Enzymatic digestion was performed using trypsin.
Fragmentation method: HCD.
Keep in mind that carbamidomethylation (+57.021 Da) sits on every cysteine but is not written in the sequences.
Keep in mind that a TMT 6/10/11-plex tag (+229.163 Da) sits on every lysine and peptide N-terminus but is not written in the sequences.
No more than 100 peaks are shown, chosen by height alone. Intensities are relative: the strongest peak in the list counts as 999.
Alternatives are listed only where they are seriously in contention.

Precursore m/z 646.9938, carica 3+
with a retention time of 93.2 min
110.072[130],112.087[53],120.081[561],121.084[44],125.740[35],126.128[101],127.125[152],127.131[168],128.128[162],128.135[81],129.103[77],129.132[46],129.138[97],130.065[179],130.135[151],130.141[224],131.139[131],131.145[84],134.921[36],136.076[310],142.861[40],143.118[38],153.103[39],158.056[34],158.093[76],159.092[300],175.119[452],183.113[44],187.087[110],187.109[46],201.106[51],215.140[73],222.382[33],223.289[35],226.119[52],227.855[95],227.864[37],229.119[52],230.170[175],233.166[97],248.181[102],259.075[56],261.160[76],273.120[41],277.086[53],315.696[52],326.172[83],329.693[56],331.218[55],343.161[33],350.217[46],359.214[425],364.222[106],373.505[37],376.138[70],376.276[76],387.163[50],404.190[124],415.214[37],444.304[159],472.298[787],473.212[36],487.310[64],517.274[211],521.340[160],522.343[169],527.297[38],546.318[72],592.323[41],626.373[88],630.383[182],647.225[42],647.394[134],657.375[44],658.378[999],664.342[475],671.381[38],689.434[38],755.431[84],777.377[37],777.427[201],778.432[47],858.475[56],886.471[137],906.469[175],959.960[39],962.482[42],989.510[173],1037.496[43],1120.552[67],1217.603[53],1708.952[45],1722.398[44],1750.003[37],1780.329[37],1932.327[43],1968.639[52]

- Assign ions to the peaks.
  175.119: y1 +R
404.190: y3 +ND
517.274: y4 +L
664.342: y5 +F
777.427: y6 +L
906.469: y7 +E
359.214: b1 +E
472.298: b2 +I
658.378: b3 +W
755.431: b4 +P
886.471: b5 +M
158.093: y1-NH3
273.120: y2-NH3
387.163: y3-NH3
989.510: y8-CH4SO
1120.552: y9-CH4SO
1217.603: y10-CH4SO
331.218: a1
444.304: a2
630.383: a3
858.475: a5
233.166: LF-CO internal
259.075: M[Oxidation]E-H2O internal
261.160: LF internal
277.086: M[Oxidation]E internal
343.161: LND internal
376.138: PMM[Oxidation] internal
112.087: imm. R-NH3
120.081: imm. F
159.092: imm. W
230.170: intact tag
126.128: reporter ion
127.125: reporter ion
127.131: reporter ion
128.128: reporter ion
128.135: reporter ion
129.132: reporter ion
129.138: reporter ion
130.135: reporter ion
130.141: reporter ion
131.139: reporter ion
131.145: reporter ion
121.084: imm. F M+1
778.432: y6 M+1

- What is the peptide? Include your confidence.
  #1 EIWPMM[Oxidation]ELFLNDR (prob. 0.90)
#2 EIWPM[Oxidation]MELFLNDR (prob. 0.05)
Positional isomers that this scan does not fully resolve.

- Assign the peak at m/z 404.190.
  m/z 404.190 = y3; the last 3 residues (NDR), charge 1+.

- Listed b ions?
  b1, b2, b3, b4 and b5.

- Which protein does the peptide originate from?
  GTP:AMP phosphotransferase, mitochondrial (Ak3, Q9VGU6), residues 201 to 213.